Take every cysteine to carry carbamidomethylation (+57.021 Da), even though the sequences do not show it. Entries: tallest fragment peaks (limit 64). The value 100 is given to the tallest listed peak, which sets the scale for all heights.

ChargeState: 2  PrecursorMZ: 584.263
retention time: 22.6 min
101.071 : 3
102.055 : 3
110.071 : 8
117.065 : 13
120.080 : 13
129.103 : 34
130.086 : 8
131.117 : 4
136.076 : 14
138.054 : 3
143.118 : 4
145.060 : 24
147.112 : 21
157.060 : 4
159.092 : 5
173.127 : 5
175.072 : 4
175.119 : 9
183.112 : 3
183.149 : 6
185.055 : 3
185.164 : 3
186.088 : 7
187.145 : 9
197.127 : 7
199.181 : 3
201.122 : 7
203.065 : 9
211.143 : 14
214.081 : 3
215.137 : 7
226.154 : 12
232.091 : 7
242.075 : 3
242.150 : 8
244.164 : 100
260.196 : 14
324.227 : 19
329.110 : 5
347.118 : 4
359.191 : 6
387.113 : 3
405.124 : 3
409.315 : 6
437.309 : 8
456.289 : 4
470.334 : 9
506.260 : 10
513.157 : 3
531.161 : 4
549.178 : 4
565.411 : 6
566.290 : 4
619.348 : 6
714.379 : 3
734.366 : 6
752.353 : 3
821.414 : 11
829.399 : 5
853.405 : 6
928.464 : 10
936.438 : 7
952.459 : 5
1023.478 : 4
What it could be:
  SGSDSDIFDPK	99%
Modified residues: none | Residues the ladder does not order: S1-G2
Matched peaks:
101.071 : 3 (unassigned)
102.055 : 3 (unassigned)
110.071 : 8 (unassigned)
117.065 : 13 (a2)
120.080 : 13 (immonium F)
129.103 : 34 (y1-H2O)
130.086 : 8 (y1-NH3)
131.117 : 4 (unassigned)
136.076 : 14 (unassigned)
138.054 : 3 (unassigned)
143.118 : 4 (unassigned)
145.060 : 24 (b2)
147.112 : 21 (y1)
157.060 : 4 (unassigned)
159.092 : 5 (unassigned)
173.127 : 5 (unassigned)
175.072 : 4 (SD-CO internal)
175.119 : 9 (unassigned)
183.112 : 3 (unassigned)
183.149 : 6 (unassigned)
185.055 : 3 (SD-H2O internal)
185.164 : 3 (unassigned)
186.088 : 7 (unassigned)
187.145 : 9 (unassigned)
197.127 : 7 (unassigned)
199.181 : 3 (unassigned)
201.122 : 7 (unassigned)
203.065 : 9 (SD internal)
211.143 : 14 (unassigned)
214.081 : 3 (b3-H2O)
215.137 : 7 (unassigned)
226.154 : 12 (y2-H2O)
232.091 : 7 (b3)
242.075 : 3 (unassigned)
242.150 : 8 (unassigned)
244.164 : 100 (y2)
260.196 : 14 (unassigned)
324.227 : 19 (unassigned)
329.110 : 5 (b4-H2O)
347.118 : 4 (b4)
359.191 : 6 (y3)
387.113 : 3 (unassigned)
405.124 : 3 (SDSD internal)
409.315 : 6 (unassigned)
437.309 : 8 (unassigned)
456.289 : 4 (unassigned)
470.334 : 9 (unassigned)
506.260 : 10 (y4)
513.157 : 3 (unassigned)
531.161 : 4 (b6-H2O)
549.178 : 4 (b6)
565.411 : 6 (unassigned)
566.290 : 4 (unassigned)
619.348 : 6 (y5)
714.379 : 3 (unassigned)
734.366 : 6 (y6)
752.353 : 3 (unassigned)
821.414 : 11 (y7)
829.399 : 5 (unassigned)
853.405 : 6 (unassigned)
928.464 : 10 (unassigned)
936.438 : 7 (y8)
952.459 : 5 (unassigned)
1023.478 : 4 (y9)

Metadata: Sample source (organism): Arabidopsis thaliana. Sample details: strain: Col-0; material: seedling nuclei; time: 15-day-old seedlings; medium: MS medium with 1% sucrose; extract: nuclear protein extract. The digestion used trypsin. The mass spectrometer was Q Exactive Plus.